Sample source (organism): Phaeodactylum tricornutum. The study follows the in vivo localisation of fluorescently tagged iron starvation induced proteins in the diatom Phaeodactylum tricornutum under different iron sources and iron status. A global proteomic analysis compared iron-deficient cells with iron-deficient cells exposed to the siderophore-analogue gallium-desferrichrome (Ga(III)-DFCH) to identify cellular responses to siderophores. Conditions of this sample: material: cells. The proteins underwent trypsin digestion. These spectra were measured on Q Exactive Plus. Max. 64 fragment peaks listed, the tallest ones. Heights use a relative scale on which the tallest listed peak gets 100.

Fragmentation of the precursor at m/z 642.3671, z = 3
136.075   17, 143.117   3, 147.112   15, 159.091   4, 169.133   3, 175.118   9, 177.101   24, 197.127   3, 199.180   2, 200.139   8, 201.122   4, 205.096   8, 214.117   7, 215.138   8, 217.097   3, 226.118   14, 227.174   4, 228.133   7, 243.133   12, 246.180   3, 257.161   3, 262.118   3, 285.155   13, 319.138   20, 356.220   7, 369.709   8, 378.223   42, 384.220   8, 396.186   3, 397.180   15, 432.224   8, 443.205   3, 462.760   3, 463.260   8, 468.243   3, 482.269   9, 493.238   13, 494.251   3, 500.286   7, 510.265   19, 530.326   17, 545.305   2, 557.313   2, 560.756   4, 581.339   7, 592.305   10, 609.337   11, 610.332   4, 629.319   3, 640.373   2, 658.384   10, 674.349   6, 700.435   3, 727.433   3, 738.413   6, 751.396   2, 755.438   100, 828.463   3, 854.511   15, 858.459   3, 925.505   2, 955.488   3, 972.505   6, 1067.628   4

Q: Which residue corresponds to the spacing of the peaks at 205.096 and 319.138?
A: The gap comes to 114.042. The residue that fits is asparagine (N), residue mass 114.043.

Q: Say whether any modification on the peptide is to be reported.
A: Modifications to report: none.

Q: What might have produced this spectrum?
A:
- GFNLLELAGGVVPQGNLVK (99%)

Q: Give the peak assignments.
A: {"y1": 147.112, "int. VP-CO": 169.133, "a2": 177.101, "int. VP": 197.127, "int. LL-CO": 199.180, "int. NL-CO": 200.139, "b2": 205.096, "int. GGV": 214.117, "int. LE-CO": 215.138, "int. PQ": 226.118, "int. LL": 227.174, "int. NL": 228.133, "int. LE": 243.133, "y2": 246.180, "int. FN": 262.118, "int. GNL": 285.155, "b3": 319.138, "y7-NH3 2+": 369.709, "y7 2+": 378.223, "int. GNLV": 384.220, "int. PQGN": 397.180, "b4": 432.224, "int. PQGNL": 510.265, "y5": 530.326, "b5": 545.305, "y6": 658.384, "b6": 674.349, "y7-NH3": 738.413, "y7": 755.438, "y8": 854.511, "b8": 858.459, "b10-NH3": 955.488, "b10": 972.505}

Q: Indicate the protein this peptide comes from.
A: GST C-terminal domain-containing protein (PTTT1_LOCUS8794, A0A8J9X1F6), residues 61 to 79.

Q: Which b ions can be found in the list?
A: b2, b3, b4, b5, b6, b8 and b10.